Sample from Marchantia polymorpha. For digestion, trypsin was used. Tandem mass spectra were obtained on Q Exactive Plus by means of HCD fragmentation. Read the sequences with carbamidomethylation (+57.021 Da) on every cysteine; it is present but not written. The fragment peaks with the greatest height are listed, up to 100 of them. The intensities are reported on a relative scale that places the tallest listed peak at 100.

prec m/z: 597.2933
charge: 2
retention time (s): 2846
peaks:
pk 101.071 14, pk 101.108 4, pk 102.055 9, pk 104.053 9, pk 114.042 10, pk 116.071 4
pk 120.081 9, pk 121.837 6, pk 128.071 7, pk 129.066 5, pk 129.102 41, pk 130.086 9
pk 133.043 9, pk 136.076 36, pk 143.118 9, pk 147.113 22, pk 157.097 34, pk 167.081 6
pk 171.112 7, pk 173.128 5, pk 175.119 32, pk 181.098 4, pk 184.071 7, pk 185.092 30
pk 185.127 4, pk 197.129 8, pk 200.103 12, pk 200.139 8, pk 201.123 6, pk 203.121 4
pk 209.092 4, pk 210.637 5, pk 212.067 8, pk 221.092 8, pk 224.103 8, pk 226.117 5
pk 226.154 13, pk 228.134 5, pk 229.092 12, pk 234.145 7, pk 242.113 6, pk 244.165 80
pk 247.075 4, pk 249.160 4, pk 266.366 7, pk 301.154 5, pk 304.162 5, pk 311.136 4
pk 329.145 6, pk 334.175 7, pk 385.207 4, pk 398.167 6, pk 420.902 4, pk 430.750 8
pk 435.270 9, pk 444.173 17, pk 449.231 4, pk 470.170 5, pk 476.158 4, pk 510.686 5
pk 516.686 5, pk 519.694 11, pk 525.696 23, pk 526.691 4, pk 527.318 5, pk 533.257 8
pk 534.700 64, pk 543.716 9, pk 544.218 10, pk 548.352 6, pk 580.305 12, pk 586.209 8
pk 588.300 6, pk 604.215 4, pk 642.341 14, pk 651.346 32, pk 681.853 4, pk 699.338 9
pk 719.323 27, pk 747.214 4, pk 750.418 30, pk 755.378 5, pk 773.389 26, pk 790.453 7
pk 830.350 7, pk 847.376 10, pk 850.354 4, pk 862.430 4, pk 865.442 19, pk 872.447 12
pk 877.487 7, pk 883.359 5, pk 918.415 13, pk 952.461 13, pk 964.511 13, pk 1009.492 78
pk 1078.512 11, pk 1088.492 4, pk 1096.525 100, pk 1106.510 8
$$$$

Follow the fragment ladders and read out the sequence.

Neutral precursor mass: 1192.572 Da, from m/z 597.2933 at charge 2+.

Stepping through the y ions from the C-terminus, beginning from water plus a proton (19.018):
y1 175.119: +156.101 = R
y2 304.162: +129.043 = E
y4 580.305: +276.143 = maybe L/I + Y; order not shown
y5 651.346: +71.041 = A
y6 750.418: +99.072 = V
y7 865.442: +115.024 = D
y9 1009.492: +144.050 = maybe G + S; order not shown
y10 1096.525: +87.033 = S
Gap between the last y ion and the whole peptide (MH+): 97.05 = P

Take a proton (1.007) as the start and read the b series from the N-terminus:
b2 185.092: +184.085 = maybe P + S; order not shown
b3 242.113: +57.021 = G
b4 329.145: +87.032 = S
b5 444.173: +115.028 = D

Result: PSGSDVA{276.143}ER, incomplete where a mass is shown.

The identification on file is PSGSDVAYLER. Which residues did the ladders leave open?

276.143 = YL (calculated 276.147)
Peptide mass: 1192.572 Da (calculated).

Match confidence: very strong
Marked peaks: 102.06 -> E immonium, 136.08 -> Y immonium, 157.10 -> a2, 167.08 -> b2-H2O, 175.12 -> y1, 185.09 -> b2, 224.10 -> b3-H2O, 242.11 -> b3, 304.16 -> y2, 311.14 -> b4-H2O, 329.15 -> b4, 334.18 -> internal VAY, 444.17 -> b5, 580.31 -> y4, 651.35 -> y5, 750.42 -> y6, 865.44 -> y7, 1009.49 -> y9, 1078.51 -> y10-H2O, 1096.53 -> y10